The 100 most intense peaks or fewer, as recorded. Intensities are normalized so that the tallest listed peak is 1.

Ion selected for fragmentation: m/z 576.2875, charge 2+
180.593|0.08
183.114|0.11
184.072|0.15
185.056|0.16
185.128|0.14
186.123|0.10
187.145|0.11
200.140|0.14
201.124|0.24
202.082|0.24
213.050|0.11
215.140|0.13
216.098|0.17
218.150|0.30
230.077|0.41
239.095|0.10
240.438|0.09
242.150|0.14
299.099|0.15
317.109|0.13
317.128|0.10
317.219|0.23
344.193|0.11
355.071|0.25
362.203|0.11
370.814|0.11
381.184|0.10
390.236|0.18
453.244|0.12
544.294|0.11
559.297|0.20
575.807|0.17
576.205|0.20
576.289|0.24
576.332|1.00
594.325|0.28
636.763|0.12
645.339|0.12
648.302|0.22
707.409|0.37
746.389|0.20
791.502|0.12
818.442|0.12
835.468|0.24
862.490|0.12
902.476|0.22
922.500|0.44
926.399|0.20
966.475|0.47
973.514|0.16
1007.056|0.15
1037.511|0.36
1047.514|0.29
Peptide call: NDSQLNYVAK, high, 99%
Share of listed intensity explained: 38%
Bond coverage: 6 of 9
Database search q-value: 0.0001
From protein: Vacuolar protein sorting-associated protein 27 (VPS27, P40343)
Residues: 127-136
Protein's organism: Saccharomyces cerevisiae
Precursor neutral mass: 1150.560 Da
Order taken from the database: N1-D2, N6-Y7, A9-K10
Ions assigned: 922.500 y8; 230.077 b2; 707.409 y6; 218.150 y2; 594.325 y5; 201.124 y2-NH3; 835.468 y7; 576.289 prec++; 202.082 a2; 317.219 y3; 216.098 internal SQ; 299.099 b3-H2O; 200.140 y2-H2O; 242.150 internal QL; 317.109 b3; 453.244 y8-NH3++; 818.442 y7-NH3; 213.050 b2-NH3

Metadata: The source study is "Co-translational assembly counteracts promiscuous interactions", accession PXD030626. Origin (species): Saccharomyces cerevisiae. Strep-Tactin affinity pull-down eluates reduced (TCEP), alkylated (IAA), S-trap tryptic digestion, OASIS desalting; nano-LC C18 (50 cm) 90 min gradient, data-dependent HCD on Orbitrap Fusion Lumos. Experimental condition: material: affinity pull-down eluate. Digestion enzyme: trypsin. Source instrument: Orbitrap Fusion Lumos. Where isotope peaks gave a fragment's charge, it was converted to its singly charged m/z.